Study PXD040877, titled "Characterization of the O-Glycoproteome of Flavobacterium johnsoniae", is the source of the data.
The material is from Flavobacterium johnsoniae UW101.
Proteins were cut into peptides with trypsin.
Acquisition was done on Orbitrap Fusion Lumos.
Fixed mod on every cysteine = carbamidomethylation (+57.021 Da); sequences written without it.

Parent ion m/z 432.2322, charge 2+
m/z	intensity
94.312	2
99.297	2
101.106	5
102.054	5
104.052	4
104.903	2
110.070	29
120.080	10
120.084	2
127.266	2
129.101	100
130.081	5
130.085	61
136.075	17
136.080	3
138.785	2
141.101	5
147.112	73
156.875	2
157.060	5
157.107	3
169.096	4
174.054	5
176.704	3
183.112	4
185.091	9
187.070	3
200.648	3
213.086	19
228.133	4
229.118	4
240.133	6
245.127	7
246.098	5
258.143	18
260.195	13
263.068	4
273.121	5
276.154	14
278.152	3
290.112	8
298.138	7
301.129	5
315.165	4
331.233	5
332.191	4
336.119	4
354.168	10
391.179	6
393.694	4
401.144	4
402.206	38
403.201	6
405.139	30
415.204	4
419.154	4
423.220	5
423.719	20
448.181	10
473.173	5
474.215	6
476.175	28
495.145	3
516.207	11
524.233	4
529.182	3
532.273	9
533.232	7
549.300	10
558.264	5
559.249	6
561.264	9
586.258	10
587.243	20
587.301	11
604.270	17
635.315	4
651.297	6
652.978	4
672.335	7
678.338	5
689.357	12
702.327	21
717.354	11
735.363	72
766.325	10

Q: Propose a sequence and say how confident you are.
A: KGEW[Dioxidation]ALK [0.90]

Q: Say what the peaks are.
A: y1+ 147.112 | y2+ 260.195 | y3+ 331.233 | y4+ 549.300 | y5+ 678.338 | y6+ 735.363 | b3+ 315.165 | b4+ 533.232 | b5+ 604.270 | b6+ 717.354 | y1-H2O+ 129.101 | y1-NH3+ 130.085 | y4-NH3+ 532.273 | b2-NH3+ 169.096 | b3-NH3+ 298.138 | b4-NH3+ 516.207 | b5-H2O+ 586.258 | b5-NH3+ 587.243 | a1+ 101.106 | a6+ 689.357 | precursor-NH3++ 423.719 | internal EW[Dioxidation]A-H2O 401.144 | internal GEW[Dioxidation] 405.139 | internal EW[Dioxidation]A 419.154 | internal GEW[Dioxidation]A 476.175 | immonium E 102.054

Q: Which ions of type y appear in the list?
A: y1, y2, y3, y4, y5 and y6.